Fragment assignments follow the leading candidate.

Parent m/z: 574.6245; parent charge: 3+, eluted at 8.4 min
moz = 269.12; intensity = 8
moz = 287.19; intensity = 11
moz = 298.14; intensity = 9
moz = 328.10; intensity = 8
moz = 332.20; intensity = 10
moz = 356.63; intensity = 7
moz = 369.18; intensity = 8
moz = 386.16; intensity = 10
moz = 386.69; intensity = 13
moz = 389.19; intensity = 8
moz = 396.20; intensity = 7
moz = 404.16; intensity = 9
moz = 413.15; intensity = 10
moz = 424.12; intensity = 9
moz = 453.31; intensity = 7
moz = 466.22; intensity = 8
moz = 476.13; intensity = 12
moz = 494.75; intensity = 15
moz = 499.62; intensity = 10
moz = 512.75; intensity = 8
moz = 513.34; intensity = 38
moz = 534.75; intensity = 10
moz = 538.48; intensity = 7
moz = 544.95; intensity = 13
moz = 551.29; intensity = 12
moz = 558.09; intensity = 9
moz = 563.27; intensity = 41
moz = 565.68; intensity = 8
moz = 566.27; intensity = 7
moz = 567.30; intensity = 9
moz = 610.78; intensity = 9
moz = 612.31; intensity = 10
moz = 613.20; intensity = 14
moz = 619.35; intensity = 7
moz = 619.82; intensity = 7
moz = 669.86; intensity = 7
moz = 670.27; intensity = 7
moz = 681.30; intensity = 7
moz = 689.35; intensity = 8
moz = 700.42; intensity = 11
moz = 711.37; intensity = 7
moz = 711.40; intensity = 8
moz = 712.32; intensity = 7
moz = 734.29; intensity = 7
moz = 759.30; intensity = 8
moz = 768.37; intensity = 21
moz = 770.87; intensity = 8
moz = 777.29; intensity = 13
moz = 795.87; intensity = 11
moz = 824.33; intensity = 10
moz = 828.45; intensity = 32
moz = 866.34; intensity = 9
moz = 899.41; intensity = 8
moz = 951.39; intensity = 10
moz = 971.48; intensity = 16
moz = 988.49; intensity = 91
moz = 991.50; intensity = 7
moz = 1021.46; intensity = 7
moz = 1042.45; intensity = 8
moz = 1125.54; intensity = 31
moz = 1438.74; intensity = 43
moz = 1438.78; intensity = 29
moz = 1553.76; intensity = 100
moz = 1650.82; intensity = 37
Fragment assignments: y8++ at 494.75, y4 at 513.34, y10++ at 619.82, y12-NH3++ at 711.37, y7 at 828.45, y8 at 988.49, y9 at 1125.54, y12 at 1438.74, y13 at 1553.76, y14 at 1650.82
Top hit: APDTVIHC(cam)EGEPIKR [99%]
Formula: C73H120N22O24S
Monoisotopic mass: 1720.8567 Da
Mass error: -2.9 ppm
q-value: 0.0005
Protein match: Transitional endoplasmic reticulum ATPase (Vcp, Q01853)
Protein positions: 177-191
Stretches of unproven order: T4-V5, E9-E11, P12-R15

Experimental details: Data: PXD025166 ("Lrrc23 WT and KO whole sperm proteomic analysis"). Organism of origin: Mus musculus. Conditions of this sample: material: sperm; genotype: wild type; extract: urea lysate, trypsin digest. Digestion was done with trypsin. The mass spectrometer was timsTOF Pro.